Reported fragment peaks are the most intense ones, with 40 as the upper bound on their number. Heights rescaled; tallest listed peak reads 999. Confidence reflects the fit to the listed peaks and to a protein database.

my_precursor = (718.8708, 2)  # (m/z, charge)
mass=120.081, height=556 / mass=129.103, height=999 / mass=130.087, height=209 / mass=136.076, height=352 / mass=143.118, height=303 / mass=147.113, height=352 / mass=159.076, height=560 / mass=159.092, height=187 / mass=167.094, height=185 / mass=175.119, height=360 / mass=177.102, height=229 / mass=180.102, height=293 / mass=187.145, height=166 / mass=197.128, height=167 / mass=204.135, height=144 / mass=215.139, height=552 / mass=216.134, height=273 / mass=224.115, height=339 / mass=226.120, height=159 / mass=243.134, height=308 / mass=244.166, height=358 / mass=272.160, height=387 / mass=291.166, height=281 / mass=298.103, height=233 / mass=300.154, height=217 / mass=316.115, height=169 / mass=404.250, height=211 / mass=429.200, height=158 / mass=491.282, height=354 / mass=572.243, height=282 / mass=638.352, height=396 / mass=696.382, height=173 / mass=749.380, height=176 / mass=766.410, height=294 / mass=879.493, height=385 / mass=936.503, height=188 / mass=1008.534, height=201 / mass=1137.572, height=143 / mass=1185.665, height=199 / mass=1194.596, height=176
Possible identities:
1. LEE(cam)ELQFSLGSK	speculative
2. (cam)-LEEELQFSLGSK	speculative
3. LE(cam)EELQFSLGSK	speculative
These differ only in where the modification sits.
Ions assigned for the leading candidate:
120.08  immonium F
129.10  y1-H2O
130.09  y1-NH3
147.11  y1
215.14  a2
216.13  y2-H2O
243.13  b2
291.17  y3
298.10  int EE(cam)-H2O
316.12  int EE(cam)
404.25  y4
429.20  b3
491.28  y5
638.35  y6
749.38  y7-NH3
766.41  y7
879.49  y8
1008.53  y9
1194.60  y10

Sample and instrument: Digestion protease: trypsin. The instrument in this experiment was Q Exactive HF; ions were fragmented by HCD.